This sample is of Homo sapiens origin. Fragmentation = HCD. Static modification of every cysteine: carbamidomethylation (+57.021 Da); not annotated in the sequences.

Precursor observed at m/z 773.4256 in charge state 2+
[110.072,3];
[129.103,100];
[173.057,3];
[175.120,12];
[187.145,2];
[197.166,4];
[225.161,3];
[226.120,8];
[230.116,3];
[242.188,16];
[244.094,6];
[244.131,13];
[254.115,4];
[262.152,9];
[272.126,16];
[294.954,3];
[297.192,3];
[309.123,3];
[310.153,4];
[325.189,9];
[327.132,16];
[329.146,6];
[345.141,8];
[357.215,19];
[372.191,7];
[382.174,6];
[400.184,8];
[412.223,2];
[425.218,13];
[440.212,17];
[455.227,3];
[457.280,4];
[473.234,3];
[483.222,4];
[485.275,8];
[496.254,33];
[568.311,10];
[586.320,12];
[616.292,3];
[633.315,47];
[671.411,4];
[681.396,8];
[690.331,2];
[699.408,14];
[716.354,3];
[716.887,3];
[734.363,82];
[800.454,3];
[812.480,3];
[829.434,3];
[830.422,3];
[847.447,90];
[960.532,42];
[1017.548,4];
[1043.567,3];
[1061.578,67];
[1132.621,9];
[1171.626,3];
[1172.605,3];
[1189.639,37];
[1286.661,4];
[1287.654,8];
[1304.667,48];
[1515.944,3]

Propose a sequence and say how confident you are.
IKDGATILTHAYSR
How sure: firm, 99%

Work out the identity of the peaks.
[(110.07, "H immonium"), (173.06, "DG internal"), (175.12, "y1"), (225.16, "b2-17"), (230.12, "GAT internal"), (242.19, "b2"), (244.09, "DGA internal"), (244.13, "KD internal"), (262.15, "y2"), (310.15, "THA internal"), (345.14, "DGAT internal"), (357.22, "b3"), (372.19, "KDGA internal"), (425.22, "y3"), (457.28, "a5"), (485.28, "b5"), (496.25, "y4"), (568.31, "b6-18"), (586.32, "b6"), (616.29, "y5-17"), (633.32, "y5"), (671.41, "a7"), (681.40, "b7-18"), (699.41, "b7"), (716.35, "y6-18"), (716.89, "y13(2+)"), (734.36, "y6"), (829.43, "y7-18"), (830.42, "y7-17"), (847.45, "y7"), (960.53, "y8"), (1043.57, "y9-18"), (1061.58, "y9"), (1132.62, "y10"), (1171.63, "y11-18"), (1172.61, "y11-17"), (1189.64, "y11"), (1286.66, "y12-18"), (1304.67, "y12")]

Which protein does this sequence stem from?
Translation initiation factor eIF2B subunit alpha (EIF2B1, Q14232), residues 119 to 132.